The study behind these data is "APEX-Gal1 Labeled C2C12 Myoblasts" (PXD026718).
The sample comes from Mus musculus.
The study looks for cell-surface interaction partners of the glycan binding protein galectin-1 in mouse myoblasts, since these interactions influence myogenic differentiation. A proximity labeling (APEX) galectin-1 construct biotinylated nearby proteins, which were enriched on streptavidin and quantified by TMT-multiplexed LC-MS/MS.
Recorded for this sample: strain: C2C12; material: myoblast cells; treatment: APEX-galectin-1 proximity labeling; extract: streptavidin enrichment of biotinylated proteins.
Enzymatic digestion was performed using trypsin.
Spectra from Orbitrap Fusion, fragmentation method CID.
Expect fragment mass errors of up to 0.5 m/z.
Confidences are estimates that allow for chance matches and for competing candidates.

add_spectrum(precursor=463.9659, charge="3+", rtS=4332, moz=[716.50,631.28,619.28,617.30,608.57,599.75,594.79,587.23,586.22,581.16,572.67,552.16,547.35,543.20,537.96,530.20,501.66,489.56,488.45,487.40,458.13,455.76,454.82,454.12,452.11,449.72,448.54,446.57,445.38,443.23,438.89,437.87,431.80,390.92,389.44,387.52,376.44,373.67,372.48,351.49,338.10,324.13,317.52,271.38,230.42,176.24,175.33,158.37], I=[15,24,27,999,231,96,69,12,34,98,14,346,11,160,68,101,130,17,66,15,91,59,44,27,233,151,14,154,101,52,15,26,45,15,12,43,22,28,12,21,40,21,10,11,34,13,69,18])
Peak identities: 175.33: y1 +R, 488.45: y4 +VTL, 617.30: y5 +E, 387.52: b3²⁺ +(tmt)-SK(tmt)V, 452.11: b4²⁺ +E, 501.66: b5²⁺ +V, 552.16: b6²⁺ +T, 608.57: b7²⁺ +L, 543.20: b6-H2O²⁺, 599.75: b7-H2O²⁺, 458.13: precursor-H2O³⁺, 489.56: y4 isotope
Match: (tmt)-SK(tmt)VEVTLR
Chance of being right: 99%
Other contenders: none
Modifications: a TMT 6/10/11-plex tag on the N-terminus and a TMT 6/10/11-plex tag on K2
Calculated monoisotopic mass: 1388.8757 Da
Precursor error: +0.1 ppm
Neutral mass: 1388.876 Da
Order taken from the database: S1-V3